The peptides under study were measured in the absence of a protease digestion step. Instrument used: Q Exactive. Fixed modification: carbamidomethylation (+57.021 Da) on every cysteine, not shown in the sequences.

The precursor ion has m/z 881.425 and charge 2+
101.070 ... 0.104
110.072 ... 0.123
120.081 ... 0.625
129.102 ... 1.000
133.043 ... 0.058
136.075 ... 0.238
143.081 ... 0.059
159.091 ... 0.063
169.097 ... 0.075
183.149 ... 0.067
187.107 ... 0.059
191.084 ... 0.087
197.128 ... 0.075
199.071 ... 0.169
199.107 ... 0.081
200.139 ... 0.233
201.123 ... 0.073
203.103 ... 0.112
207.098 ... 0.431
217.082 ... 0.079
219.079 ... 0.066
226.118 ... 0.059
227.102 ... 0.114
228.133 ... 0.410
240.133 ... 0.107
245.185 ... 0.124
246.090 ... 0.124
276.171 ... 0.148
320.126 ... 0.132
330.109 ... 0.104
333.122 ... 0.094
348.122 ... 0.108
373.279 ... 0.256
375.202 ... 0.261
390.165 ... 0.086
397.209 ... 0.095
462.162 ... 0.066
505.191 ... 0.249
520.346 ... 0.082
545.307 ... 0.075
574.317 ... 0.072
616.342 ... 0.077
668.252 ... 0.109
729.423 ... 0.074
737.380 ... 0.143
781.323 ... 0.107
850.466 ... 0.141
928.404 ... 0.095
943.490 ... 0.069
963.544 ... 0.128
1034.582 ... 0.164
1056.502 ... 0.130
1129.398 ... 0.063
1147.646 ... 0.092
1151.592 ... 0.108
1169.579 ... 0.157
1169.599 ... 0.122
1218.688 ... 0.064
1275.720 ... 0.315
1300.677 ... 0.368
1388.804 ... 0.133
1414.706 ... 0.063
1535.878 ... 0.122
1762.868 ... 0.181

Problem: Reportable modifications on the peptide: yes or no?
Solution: Yes. Reportable: acetylation on the N-terminus.

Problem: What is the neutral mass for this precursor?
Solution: The m/z less the proton mass (1.00728), all multiplied by 2, is 1760.835 Da.

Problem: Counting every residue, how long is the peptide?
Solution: Residues: 14.

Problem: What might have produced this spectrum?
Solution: [Acetyl]-SSMNPEYDYLFKLL
Confidence in the match: very strong, 99%

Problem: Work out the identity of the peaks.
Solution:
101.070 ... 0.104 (unassigned)
110.072 ... 0.123 (unassigned)
120.081 ... 0.625 (Imm-F)
129.102 ... 1.000 (unassigned)
133.043 ... 0.058 (unassigned)
136.075 ... 0.238 (Imm-Y)
143.081 ... 0.059 (unassigned)
159.091 ... 0.063 (unassigned)
169.097 ... 0.075 (unassigned)
183.149 ... 0.067 (unassigned)
187.107 ... 0.059 (unassigned)
191.084 ... 0.087 (unassigned)
197.128 ... 0.075 (unassigned)
199.071 ... 0.169 (b2-H2O)
199.107 ... 0.081 (unassigned)
200.139 ... 0.233 (unassigned)
201.123 ... 0.073 (unassigned)
203.103 ... 0.112 (unassigned)
207.098 ... 0.431 (unassigned)
217.082 ... 0.079 (b2)
219.079 ... 0.066 (unassigned)
226.118 ... 0.059 (unassigned)
227.102 ... 0.114 (unassigned)
228.133 ... 0.410 (unassigned)
240.133 ... 0.107 (unassigned)
245.185 ... 0.124 (y2)
246.090 ... 0.124 (unassigned)
276.171 ... 0.148 (unassigned)
320.126 ... 0.132 (a3)
330.109 ... 0.104 (b3-H2O)
333.122 ... 0.094 (SMN internal)
348.122 ... 0.108 (b3)
373.279 ... 0.256 (y3)
375.202 ... 0.261 (unassigned)
390.165 ... 0.086 (PEY internal)
397.209 ... 0.095 (unassigned)
462.162 ... 0.066 (b4)
505.191 ... 0.249 (PEYD internal)
520.346 ... 0.082 (y4)
545.307 ... 0.075 (unassigned)
574.317 ... 0.072 (unassigned)
616.342 ... 0.077 (unassigned)
668.252 ... 0.109 (PEYDY internal)
729.423 ... 0.074 (unassigned)
737.380 ... 0.143 (unassigned)
781.323 ... 0.107 (unassigned)
850.466 ... 0.141 (unassigned)
928.404 ... 0.095 (unassigned)
943.490 ... 0.069 (unassigned)
963.544 ... 0.128 (unassigned)
1034.582 ... 0.164 (unassigned)
1056.502 ... 0.130 (unassigned)
1129.398 ... 0.063 (b9)
1147.646 ... 0.092 (unassigned)
1151.592 ... 0.108 (unassigned)
1169.579 ... 0.157 (unassigned)
1169.599 ... 0.122 (unassigned)
1218.688 ... 0.064 (unassigned)
1275.720 ... 0.315 (unassigned)
1300.677 ... 0.368 (y10)
1388.804 ... 0.133 (unassigned)
1414.706 ... 0.063 (y11)
1535.878 ... 0.122 (unassigned)
1762.868 ... 0.181 (unassigned)

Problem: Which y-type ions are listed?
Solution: y2, y3, y4, y10 and y11.

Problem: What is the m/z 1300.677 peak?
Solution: m/z 1300.677 is labelled y10, which refers to the last 10 residues (PEYDYLFKLL), charge 1+.

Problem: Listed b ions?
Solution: b2, b3, b4 and b9.